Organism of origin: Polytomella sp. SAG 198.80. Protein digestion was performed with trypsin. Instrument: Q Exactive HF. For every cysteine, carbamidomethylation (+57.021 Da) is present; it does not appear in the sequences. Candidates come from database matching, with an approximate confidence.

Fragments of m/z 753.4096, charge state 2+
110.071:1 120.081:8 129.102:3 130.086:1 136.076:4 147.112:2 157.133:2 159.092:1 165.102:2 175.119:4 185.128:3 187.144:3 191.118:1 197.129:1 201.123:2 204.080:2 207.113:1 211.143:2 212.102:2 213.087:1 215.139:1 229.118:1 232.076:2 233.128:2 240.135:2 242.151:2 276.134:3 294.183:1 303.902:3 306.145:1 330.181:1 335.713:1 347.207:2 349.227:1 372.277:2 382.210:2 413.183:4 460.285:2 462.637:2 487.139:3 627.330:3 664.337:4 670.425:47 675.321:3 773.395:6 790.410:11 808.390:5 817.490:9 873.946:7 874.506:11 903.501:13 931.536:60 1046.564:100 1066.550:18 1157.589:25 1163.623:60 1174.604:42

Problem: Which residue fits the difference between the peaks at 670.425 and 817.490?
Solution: Gap: 147.065 | Match: phenylalanine (F) | Residue mass: 147.068

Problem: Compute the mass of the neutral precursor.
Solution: It comes to 1504.805 Da, via (m/z − 1.00728) × 2.

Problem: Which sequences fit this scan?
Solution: IAFQDGGFPLLATR
Assignment confidence: 0.99

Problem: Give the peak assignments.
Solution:
mz,ion
120.08,imm(F)
157.13,a2
175.12,y1
185.13,b2
211.14,internal-PL
276.13,internal-FQ
330.18,y3-NH3
347.21,y3
460.29,y4
670.43,y6
817.49,y7
874.51,y8
931.54,y9
1046.56,y10
1157.59,y11-NH3
1174.60,y11

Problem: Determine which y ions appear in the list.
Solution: y1, y3, y4, y6, y7, y8, y9, y10 and y11.